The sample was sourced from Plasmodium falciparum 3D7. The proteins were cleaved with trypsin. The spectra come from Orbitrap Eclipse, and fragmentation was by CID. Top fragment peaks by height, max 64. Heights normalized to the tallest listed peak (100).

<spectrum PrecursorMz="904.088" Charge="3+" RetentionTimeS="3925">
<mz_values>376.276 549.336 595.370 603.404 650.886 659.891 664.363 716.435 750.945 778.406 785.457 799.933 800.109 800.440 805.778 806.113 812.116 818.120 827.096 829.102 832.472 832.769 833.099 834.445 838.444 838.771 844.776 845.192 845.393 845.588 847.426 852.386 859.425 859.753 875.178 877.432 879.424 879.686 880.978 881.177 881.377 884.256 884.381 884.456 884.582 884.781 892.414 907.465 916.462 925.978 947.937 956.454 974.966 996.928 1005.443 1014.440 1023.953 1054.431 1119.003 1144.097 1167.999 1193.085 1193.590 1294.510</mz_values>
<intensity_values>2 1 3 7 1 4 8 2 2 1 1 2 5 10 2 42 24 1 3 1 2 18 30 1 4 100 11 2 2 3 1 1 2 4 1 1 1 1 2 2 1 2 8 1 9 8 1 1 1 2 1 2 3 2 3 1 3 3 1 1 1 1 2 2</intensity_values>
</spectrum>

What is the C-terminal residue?
K, lysine.

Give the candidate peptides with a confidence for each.
[TMT6plex]-YRDNS[Phospho]S[Phospho]S[Phospho]IEK[TMT6plex]NDNIK[TMT6plex]
Estimated confidence: confident, 99%

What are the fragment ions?
y1 376.276
b2 549.336
y6++ 595.370
y3 603.404
y7-H2O++ 650.886
y7++ 659.891
b3 664.363
y8++ 716.435
y9-H3PO4++ 750.945
b4 778.406
y9++ 799.933
y5 832.472
y10-H3PO4++ 834.445
b5-H3PO4 847.426
b11-H3PO4++ 947.937
y12-H3PO4++ 974.966
b11++ 996.928
b12-H3PO4++ 1005.443
y12++ 1023.953
b12++ 1054.431
b14-H3PO4++ 1119.003
b14++ 1167.999
b8-H3PO4 1294.510